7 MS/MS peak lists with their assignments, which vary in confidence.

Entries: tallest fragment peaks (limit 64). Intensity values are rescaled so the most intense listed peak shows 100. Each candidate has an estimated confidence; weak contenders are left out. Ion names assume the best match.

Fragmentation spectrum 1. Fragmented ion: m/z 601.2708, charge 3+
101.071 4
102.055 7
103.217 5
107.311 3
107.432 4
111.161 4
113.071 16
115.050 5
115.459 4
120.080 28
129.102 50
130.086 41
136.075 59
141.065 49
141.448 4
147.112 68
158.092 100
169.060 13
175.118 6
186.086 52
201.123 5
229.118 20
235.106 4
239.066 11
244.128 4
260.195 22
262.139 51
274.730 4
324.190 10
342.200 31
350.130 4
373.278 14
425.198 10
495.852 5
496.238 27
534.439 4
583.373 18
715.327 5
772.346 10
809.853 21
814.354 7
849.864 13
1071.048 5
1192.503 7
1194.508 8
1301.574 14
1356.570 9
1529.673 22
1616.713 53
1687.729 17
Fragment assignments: a2+ = 158.092; y1+ = 147.112; imm(Y) = 136.075; y13+ = 1616.713; b2+ = 186.086; y2+ = 262.139; y1-H2O+ = 129.102; y1-NH3+ = 130.086; imm(F) = 120.080; y4+ = 496.238; y12+ = 1529.673; y14+ = 1687.729; b2-NH3+ = 169.060; y6+ = 772.346; y3+ = 425.198; imm(E) = 102.055; y2-H2O+ = 244.128; internal AYD = 350.130; internal AY = 235.106; imm(Q) = 101.071
First choice: NASTQERND[Methyl]FEAYDK 0.40; NASTQER[Methyl]NDFEAYDK 0.25; NASTQE[Methyl]RNDFEAYDK 0.20; anything else 0.15
Too few site-determining ions to place the modification firmly.
From protein: Phosphomannomutase (DASC09_009370, A0AAV5QFT5) | Location: 140-154 | Observed mass: 1800.791 Da

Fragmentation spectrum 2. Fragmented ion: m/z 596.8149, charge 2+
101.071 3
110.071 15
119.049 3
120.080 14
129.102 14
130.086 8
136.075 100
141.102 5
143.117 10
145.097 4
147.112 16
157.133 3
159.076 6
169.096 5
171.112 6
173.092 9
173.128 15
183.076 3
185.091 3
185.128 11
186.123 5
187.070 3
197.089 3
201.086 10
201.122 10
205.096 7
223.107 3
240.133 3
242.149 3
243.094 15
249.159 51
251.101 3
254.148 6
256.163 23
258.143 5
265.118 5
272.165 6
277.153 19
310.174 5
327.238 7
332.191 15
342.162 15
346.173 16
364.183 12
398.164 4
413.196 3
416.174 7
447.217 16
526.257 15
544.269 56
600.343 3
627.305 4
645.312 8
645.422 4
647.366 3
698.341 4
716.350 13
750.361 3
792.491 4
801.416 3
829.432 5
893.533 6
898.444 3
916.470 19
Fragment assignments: imm(Y) = 136.075; y5+ = 544.269; a2+ = 249.159; b2+ = 277.153; y9+ = 916.470; y4+ = 447.217; y1+ = 147.112; b3-H2O+ = 346.173; internal SL-CO = 173.128; y3+ = 332.191; y1-H2O+ = 129.102; y7+ = 716.350; b3+ = 364.183; internal LA = 185.128; internal SL = 201.122; internal AT = 173.092; y1-NH3+ = 130.086; y6+ = 645.312; y8+ = 829.432; y2-NH3+ = 258.143; internal AT-CO = 145.097; y7-H2O+ = 698.341; y6-H2O+ = 627.305; internal PN[Deamidated]GQ = 398.164; imm(Q) = 101.071; internal YS = 251.101; internal YS-CO = 223.107; internal LA-CO = 157.133
First choice: LYSLATPN[Deamidated]GQK 0.99
Formula: C53H85N13O18 | Precursor error: +1.4 ppm | Matched intensity: 65% | From protein: Glutathione S-transferase (DASC09_007790, A0AAV5QFL2) | Location: 21-31 | Observed mass: 1191.615 Da | Order not fixed by the main ion series: L1-Y2, G9-Q10

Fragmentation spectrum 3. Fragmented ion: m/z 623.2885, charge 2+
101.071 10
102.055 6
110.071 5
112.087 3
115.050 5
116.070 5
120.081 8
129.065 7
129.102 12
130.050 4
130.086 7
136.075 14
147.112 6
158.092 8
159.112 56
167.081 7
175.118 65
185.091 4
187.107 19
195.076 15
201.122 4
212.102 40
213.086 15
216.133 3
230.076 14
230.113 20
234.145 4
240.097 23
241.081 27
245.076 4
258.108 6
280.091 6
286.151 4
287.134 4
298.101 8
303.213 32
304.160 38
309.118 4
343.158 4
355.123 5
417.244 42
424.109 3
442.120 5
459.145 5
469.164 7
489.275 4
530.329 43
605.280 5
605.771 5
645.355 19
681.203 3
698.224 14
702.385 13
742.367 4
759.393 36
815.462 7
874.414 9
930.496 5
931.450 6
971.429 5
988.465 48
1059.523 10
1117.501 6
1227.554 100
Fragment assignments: y1+ = 175.118; y9+ = 988.465; y4+ = 530.329; y3+ = 417.244; y2+ = 304.160; y6+ = 759.393; b2-NH3+ = 241.081; b2-H2O+ = 240.097; a2+ = 230.113; y5+ = 645.355; b7-H2O+ = 698.224; internal DN = 230.076; a1+ = 101.071; y7+ = 874.414; y1-NH3+ = 158.092; b3-NH3+ = 298.101; b5-H2O+ = 469.164; imm(E) = 102.055; b2+ = 258.108; y10+ = 1117.501; y8+ = 931.450; internal GG = 115.050; y9-NH3+ = 971.429; b4-NH3+ = 355.123; y2-H2O+ = 286.151; a3+ = 287.134; internal NDL = 343.158; y6-NH3+ = 742.367; imm(R-NH3) = 112.087
First choice: QQ[Deamidated]GGDNDLIER 0.98
Formula: C49H80N16O22 | Precursor error: -0.7 ppm | Matched intensity: 52% | From protein: Adenylosuccinate lyase (DASC09_011580, A0AAV5QGE6) | Location: 413-423 | Observed mass: 1244.562 Da | Order not fixed by the main ion series: none

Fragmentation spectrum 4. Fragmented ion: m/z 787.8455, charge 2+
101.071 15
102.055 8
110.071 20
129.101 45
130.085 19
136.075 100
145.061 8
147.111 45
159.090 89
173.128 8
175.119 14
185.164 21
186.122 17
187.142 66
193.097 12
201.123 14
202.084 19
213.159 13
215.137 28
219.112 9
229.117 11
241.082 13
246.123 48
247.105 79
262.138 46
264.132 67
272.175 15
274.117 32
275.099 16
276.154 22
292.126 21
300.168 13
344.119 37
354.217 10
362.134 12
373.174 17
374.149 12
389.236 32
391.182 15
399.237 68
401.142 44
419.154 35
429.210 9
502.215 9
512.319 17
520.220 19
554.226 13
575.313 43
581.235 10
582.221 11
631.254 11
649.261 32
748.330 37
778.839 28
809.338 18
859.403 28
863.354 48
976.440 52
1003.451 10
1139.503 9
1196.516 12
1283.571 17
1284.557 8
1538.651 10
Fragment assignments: none made
First choice: none found
Observed mass: 1573.676 Da

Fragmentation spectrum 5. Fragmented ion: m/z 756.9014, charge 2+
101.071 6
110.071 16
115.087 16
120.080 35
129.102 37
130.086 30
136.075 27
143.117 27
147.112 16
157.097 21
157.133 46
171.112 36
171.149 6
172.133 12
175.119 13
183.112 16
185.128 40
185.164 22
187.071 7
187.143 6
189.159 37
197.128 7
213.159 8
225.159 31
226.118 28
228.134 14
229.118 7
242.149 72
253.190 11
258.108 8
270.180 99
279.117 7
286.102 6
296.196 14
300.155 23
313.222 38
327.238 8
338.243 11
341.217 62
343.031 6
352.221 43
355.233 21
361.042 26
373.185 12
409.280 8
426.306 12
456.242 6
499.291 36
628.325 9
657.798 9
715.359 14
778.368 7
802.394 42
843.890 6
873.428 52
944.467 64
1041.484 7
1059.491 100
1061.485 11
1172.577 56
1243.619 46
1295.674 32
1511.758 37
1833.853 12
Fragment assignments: y9+ = 1059.491; b3+ = 270.180; internal GIA = 242.149; y8+ = 944.467; b4+ = 341.217; y10+ = 1172.577; y11+ = 1243.619; a4+ = 313.222; a2+ = 129.102; imm(F) = 120.080; y1-NH3+ = 130.086; imm(Y) = 136.075; internal ALD = 300.155; b2+ = 157.097; internal GIAL = 355.233; y1+ = 147.112; y9-H2O+ = 1041.484
First choice: VGIALDVASSE[Methyl]FYK 0.35; anything else 0.65
Observed mass: 1511.788 Da

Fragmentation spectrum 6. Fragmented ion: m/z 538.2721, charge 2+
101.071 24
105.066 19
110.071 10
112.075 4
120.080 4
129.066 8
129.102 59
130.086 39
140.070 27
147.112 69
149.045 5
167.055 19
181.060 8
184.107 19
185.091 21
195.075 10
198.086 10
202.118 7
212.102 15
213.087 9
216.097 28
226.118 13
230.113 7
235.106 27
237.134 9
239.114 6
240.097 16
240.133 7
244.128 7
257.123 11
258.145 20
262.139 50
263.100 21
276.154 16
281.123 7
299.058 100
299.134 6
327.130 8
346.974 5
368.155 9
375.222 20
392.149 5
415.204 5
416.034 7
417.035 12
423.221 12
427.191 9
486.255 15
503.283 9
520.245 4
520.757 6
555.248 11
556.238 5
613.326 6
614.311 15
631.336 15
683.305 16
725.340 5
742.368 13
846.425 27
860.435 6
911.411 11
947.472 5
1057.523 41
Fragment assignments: y1+ = 147.112; y1-H2O+ = 129.102; y2+ = 262.139; y1-NH3+ = 130.086; y7+ = 846.425; a1+ = 101.071; y3+ = 375.222; b6-H2O+ = 683.305; y5-NH3+ = 614.311; y5+ = 631.336; y4-NH3+ = 486.255; b2-H2O+ = 212.102; y6-NH3+ = 742.368; b5-H2O+ = 555.248; b8-H2O+ = 911.411; b2-NH3+ = 213.087; b4-H2O+ = 427.191; y4+ = 503.283; b2+ = 230.113; y2-H2O+ = 244.128; a2+ = 202.118; y5-H2O+ = 613.326; b3-H2O+ = 299.134; b5-NH3+ = 556.238; y7-NH3++ = 415.204; y8+ = 947.472
First choice: QTSQQQLDK 0.99
Formula: C43H74N14O18 | Precursor error: -0.8 ppm | Matched intensity: 46% | From protein: Aldehyde dehydrogenase 5, mitochondrial (DASC09_036440, A0AAV5QNR9) | Location: 409-417 | Observed mass: 1074.530 Da | Order not fixed by the main ion series: S3-Q4

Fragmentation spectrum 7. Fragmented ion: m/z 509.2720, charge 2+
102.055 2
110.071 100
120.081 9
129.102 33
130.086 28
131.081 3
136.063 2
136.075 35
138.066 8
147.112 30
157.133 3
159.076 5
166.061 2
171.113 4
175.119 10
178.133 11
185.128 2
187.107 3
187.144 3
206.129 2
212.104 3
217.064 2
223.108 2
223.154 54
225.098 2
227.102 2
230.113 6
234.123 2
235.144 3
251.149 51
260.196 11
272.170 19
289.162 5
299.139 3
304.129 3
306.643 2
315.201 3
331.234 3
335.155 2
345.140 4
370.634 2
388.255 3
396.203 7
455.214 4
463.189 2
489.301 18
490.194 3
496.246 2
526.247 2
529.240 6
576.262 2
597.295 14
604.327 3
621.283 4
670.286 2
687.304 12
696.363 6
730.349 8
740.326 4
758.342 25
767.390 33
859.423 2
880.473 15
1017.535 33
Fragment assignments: none made
First choice: unidentified
Observed mass: 1016.529 Da

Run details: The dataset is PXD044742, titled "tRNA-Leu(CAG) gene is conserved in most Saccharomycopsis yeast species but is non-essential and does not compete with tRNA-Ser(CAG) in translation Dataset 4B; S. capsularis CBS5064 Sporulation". Species of origin: Saccharomycopsis capsularis. The peptides result from digestion with trypsin. Measurements were performed with Q Exactive as the instrument. The peak lists were processed by MaxQuant, which moves fragments of known charge to their 1+ m/z.